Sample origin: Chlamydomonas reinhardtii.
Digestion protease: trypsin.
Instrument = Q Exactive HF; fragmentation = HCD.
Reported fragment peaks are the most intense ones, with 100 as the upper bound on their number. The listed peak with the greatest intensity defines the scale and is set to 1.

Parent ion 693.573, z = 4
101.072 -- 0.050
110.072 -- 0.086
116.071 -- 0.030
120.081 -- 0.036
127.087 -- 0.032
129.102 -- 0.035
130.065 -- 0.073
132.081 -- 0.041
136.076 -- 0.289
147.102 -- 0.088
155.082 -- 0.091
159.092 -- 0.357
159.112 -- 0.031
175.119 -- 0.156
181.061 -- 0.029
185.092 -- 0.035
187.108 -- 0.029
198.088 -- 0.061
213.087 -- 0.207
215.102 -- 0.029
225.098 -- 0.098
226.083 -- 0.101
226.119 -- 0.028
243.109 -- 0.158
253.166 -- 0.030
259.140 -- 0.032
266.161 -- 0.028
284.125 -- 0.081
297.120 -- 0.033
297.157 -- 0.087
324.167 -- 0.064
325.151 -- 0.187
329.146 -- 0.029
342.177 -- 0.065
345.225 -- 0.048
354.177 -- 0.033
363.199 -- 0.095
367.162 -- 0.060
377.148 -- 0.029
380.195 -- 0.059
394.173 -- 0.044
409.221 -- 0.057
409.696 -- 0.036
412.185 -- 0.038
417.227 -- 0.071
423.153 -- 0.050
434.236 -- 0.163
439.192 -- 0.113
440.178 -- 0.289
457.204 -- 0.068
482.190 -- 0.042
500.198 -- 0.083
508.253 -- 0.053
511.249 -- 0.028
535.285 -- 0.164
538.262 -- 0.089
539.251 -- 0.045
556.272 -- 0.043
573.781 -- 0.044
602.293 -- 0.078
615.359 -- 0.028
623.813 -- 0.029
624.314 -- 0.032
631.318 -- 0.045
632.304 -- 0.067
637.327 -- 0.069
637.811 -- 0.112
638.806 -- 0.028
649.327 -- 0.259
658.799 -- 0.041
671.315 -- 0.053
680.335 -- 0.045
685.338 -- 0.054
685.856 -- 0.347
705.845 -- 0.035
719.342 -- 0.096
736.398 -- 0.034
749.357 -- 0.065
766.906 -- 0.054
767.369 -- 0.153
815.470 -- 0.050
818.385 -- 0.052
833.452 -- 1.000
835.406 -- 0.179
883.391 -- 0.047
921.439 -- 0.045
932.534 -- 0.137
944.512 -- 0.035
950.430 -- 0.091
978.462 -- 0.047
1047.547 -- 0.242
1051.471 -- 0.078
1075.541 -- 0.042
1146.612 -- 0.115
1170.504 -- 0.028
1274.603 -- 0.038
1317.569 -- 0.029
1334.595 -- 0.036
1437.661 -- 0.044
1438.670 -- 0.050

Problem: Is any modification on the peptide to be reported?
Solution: The answer is no.

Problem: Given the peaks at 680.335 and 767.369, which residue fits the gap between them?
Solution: The spacing of 87.034 matches serine (S), whose residue mass is 87.032.

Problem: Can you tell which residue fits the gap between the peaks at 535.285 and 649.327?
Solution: The two peaks differ by 114.042; this matches asparagine (N), residue mass 114.043.

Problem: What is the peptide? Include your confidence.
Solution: HKGDELSPGPGAGAYPDATDWNTASTR - 99%

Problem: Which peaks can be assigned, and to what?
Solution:
mz,ion
175.119,y1 +R
363.199,y3 +ST
434.236,y4 +A
535.285,y5 +T
649.327,y6 +N
835.406,y7 +W
950.430,y8 +D
1051.471,y9 +T
1334.595,y12 +PDA
266.161,b2 +HK
680.335,b6
767.369,b7 +S
921.439,b9 +PG
538.262,b11^2 +PG
573.781,b12^2 +A
602.293,b13^2 +G
1274.603,b14 +A
637.811,b14^2
719.342,b15^2 +Y
259.140,y2-NH3
631.318,y6-H2O
632.304,y6-NH3
818.385,y7-NH3
409.696,y7-NH3^2
1317.569,y12-NH3
658.799,y12-H2O^2
749.357,b7-H2O
226.119,PGA internal
284.125,PDA internal
354.177,PGAGA internal
380.195,PGPGA internal
500.198,PDATD internal
110.072,immonium H
136.076,immonium Y
159.092,immonium W